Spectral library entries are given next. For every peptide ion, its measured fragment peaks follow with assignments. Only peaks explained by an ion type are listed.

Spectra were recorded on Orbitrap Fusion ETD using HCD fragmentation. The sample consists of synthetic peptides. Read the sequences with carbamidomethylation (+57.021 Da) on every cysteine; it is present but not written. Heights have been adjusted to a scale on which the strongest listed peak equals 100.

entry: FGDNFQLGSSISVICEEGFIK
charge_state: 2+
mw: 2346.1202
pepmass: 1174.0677
ions:
- {mz: 120.081, intensity: 32, assignment: "immonium F"}
- {mz: 129.102, intensity: 13, assignment: "y1-H2O+"}
- {mz: 147.112, intensity: 27, assignment: "y1+"}
- {mz: 274.118, intensity: 17, assignment: "int(IC)"}
- {mz: 434.171, intensity: 22, assignment: "b4+"}
- {mz: 464.285, intensity: 25, assignment: "y4+"}
- {mz: 581.233, intensity: 30, assignment: "b5+"}
- {mz: 593.336, intensity: 19, assignment: "y5+"}
- {mz: 692.266, intensity: 29, assignment: "b6-NH3+"}
- {mz: 882.395, intensity: 65, assignment: "y7+"}
- {mz: 995.492, intensity: 33, assignment: "y8+"}
- {mz: 1165.085, intensity: 59, assignment: "parent-H2O++"}
- {mz: 1181.585, intensity: 71, assignment: "y10+"}
- {mz: 1381.712, intensity: 32, assignment: "y12+"}
- {mz: 1525.764, intensity: 100, assignment: "y14+"}
- {mz: 1638.834, intensity: 79, assignment: "y15+"}
Confidence in the match: near certain

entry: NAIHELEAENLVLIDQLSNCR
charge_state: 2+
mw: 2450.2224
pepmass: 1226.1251
ions:
- {mz: 110.071, intensity: 44, assignment: "immonium H"}
- {mz: 175.118, intensity: 19, assignment: "y1+"}
- {mz: 186.088, intensity: 15, assignment: "b2+"}
- {mz: 267.108, intensity: 14, assignment: "int(HE)"}
- {mz: 299.168, intensity: 15, assignment: "b3+"}
- {mz: 380.193, intensity: 15, assignment: "int(IHE)"}
- {mz: 436.228, intensity: 61, assignment: "b4+"}
- {mz: 565.275, intensity: 68, assignment: "b5+"}
- {mz: 678.350, intensity: 44, assignment: "b6+"}
- {mz: 777.365, intensity: 71, assignment: "y6+"}
- {mz: 807.402, intensity: 77, assignment: "b7+"}
- {mz: 878.433, intensity: 38, assignment: "b8+"}
- {mz: 892.391, intensity: 82, assignment: "y7+"}
- {mz: 1005.475, intensity: 48, assignment: "y8+"}
- {mz: 1007.476, intensity: 20, assignment: "b9+"}
- {mz: 1077.036, intensity: 67, assignment: "y18++"}
- {mz: 1118.555, intensity: 90, assignment: "y9+"}
- {mz: 1121.515, intensity: 15, assignment: "b10+"}
- {mz: 1217.616, intensity: 100, assignment: "y10+"}
- {mz: 1444.742, intensity: 14, assignment: "y12+"}
- {mz: 1644.821, intensity: 23, assignment: "y14+"}
- {mz: 1773.839, intensity: 20, assignment: "y15+"}
- {mz: 1886.958, intensity: 20, assignment: "y16+"}
Confidence in the match: near certain